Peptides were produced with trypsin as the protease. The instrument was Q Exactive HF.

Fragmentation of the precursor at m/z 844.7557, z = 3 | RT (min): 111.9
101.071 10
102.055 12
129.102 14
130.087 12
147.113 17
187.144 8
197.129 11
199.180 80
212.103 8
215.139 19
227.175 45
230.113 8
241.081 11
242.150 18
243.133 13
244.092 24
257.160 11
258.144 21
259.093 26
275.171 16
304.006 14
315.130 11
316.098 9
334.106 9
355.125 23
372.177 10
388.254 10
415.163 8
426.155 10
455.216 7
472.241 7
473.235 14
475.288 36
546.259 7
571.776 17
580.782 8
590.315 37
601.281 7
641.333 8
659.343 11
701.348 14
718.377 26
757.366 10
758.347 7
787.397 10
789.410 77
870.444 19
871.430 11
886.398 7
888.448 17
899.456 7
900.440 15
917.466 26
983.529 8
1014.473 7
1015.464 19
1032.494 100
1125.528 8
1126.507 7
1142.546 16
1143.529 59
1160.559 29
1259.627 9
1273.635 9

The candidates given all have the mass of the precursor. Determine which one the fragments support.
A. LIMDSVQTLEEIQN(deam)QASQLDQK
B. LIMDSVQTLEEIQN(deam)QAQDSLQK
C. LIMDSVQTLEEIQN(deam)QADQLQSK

Option B: LIMDSVQTLEEIQN(deam)QAQDSLQK. The b and y ion matches total 15 for A, 18 for B and 15 for C.

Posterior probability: 99%
Assigned peaks: 101.071 imm(Q) | 102.055 imm(E) | 129.102 y1-H2O | 130.087 y1-NH3 | 147.113 y1 | 187.144 int(TL-CO) | 197.129 int(TL-H2O) | 199.180 a2 | 212.103 int(QT-H2O) | 215.139 int(TL) | 227.175 b2 | 230.113 int(QT) | 241.081 int(EE-H2O) | 242.150 int(IQ) | 243.133 int(LE) | 244.092 int(QN(deam)) | 257.160 y2-H2O | 258.144 y2-NH3 | 259.093 int(EE) | 275.171 y2 | 315.130 int(N(deam)QA) | 316.098 int(MDS-H2O) | 334.106 int(MDS) | 372.177 int(LEE) | 388.254 y3 | 472.241 int(QTLE) | 473.235 b4 | 475.288 y4 | 571.776 y10-H2O²⁺ | 580.782 y10²⁺ | 590.315 y5 | 641.333 b6-H2O | 659.343 b6 | 701.348 y6-NH3 | 718.377 y6 | 757.366 y13-H2O²⁺ | 787.397 b7 | 789.410 y7 | 870.444 b8-H2O | 871.430 b8-NH3 | 888.448 b8 | 899.456 y8-H2O | 900.440 y8-NH3 | 917.466 y8 | 983.529 b9-H2O | 1014.473 y9-H2O | 1015.464 y9-NH3 | 1032.494 y9 | 1142.546 y10-H2O | 1143.529 y10-NH3 | 1160.559 y10 | 1259.627 b11 | 1273.635 y11